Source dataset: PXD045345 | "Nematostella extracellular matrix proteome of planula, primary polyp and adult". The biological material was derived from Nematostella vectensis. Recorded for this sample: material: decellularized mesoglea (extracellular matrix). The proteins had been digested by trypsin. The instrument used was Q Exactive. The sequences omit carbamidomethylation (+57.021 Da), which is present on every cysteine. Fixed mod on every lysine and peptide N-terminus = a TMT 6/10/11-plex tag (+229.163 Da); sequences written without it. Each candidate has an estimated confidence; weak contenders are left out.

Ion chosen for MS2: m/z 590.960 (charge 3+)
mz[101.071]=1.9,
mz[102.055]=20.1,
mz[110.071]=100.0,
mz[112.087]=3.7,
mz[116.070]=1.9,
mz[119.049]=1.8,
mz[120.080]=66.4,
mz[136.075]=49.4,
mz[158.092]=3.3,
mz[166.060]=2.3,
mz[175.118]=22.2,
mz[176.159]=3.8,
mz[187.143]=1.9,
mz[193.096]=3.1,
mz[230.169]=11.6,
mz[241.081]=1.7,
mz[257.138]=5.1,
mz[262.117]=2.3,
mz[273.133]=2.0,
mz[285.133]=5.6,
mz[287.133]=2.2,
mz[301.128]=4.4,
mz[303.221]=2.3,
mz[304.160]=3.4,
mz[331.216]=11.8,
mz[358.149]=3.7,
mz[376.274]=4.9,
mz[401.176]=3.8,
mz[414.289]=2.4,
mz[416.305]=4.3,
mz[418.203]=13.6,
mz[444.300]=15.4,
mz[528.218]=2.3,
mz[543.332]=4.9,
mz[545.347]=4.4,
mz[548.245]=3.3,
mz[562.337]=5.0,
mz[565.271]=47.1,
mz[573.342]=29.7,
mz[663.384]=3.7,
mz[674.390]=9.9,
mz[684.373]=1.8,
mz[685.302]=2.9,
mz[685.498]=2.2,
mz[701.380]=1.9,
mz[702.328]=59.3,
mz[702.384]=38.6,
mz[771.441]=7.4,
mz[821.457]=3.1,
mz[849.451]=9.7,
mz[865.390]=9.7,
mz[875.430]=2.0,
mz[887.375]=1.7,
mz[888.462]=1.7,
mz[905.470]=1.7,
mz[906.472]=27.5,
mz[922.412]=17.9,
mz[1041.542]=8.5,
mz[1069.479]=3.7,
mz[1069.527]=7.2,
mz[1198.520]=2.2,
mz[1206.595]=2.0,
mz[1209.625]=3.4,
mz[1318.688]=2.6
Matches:
- TIEEFGYHFNER - 99%
PTMs: only the fixed ones
Elemental formula: C78[13C]4H116N19[15N]O24
Calculated monoisotopic mass: 1769.8576 Da
Explained intensity: 91%
Bond coverage: 11 of 11
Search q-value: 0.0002
Measured neutral mass: 1769.858 Da
Residues the ladder does not order: none
Interpreted peaks:
mz[101.071]=1.9 ?,
mz[102.055]=20.1 E immonium,
mz[110.071]=100.0 H immonium,
mz[112.087]=3.7 R-NH3 immonium,
mz[116.070]=1.9 ?,
mz[119.049]=1.8 ?,
mz[120.080]=66.4 F immonium,
mz[136.075]=49.4 Y immonium,
mz[158.092]=3.3 y1-NH3,
mz[166.060]=2.3 ?,
mz[175.118]=22.2 y1,
mz[176.159]=3.8 ?,
mz[187.143]=1.9 ?,
mz[193.096]=3.1 ?,
mz[230.169]=11.6 tag ion,
mz[241.081]=1.7 ?,
mz[257.138]=5.1 internal-HF-CO,
mz[262.117]=2.3 internal-FN,
mz[273.133]=2.0 internal-YH-CO,
mz[285.133]=5.6 internal-HF,
mz[287.133]=2.2 y2-NH3,
mz[301.128]=4.4 internal-YH,
mz[303.221]=2.3 a1,
mz[304.160]=3.4 y2,
mz[331.216]=11.8 b1,
mz[358.149]=3.7 internal-GYH,
mz[376.274]=4.9 ?,
mz[401.176]=3.8 y3-NH3,
mz[414.289]=2.4 ?,
mz[416.305]=4.3 a2,
mz[418.203]=13.6 y3,
mz[444.300]=15.4 b2,
mz[528.218]=2.3 internal-HFNE,
mz[543.332]=4.9 ?,
mz[545.347]=4.4 a3,
mz[548.245]=3.3 y4-NH3,
mz[562.337]=5.0 ?,
mz[565.271]=47.1 y4,
mz[573.342]=29.7 b3,
mz[663.384]=3.7 ?,
mz[674.390]=9.9 a4,
mz[684.373]=1.8 b4-H2O,
mz[685.302]=2.9 y5-NH3,
mz[685.498]=2.2 ?,
mz[701.380]=1.9 ?,
mz[702.328]=59.3 y5,
mz[702.384]=38.6 b4,
mz[771.441]=7.4 ?,
mz[821.457]=3.1 a5,
mz[849.451]=9.7 b5,
mz[865.390]=9.7 y6,
mz[875.430]=2.0 ?,
mz[887.375]=1.7 ?,
mz[888.462]=1.7 b6-H2O,
mz[905.470]=1.7 ?,
mz[906.472]=27.5 b6,
mz[922.412]=17.9 y7,
mz[1041.542]=8.5 a7,
mz[1069.479]=3.7 y8,
mz[1069.527]=7.2 b7,
mz[1198.520]=2.2 y9,
mz[1206.595]=2.0 b8,
mz[1209.625]=3.4 ?,
mz[1318.688]=2.6 ?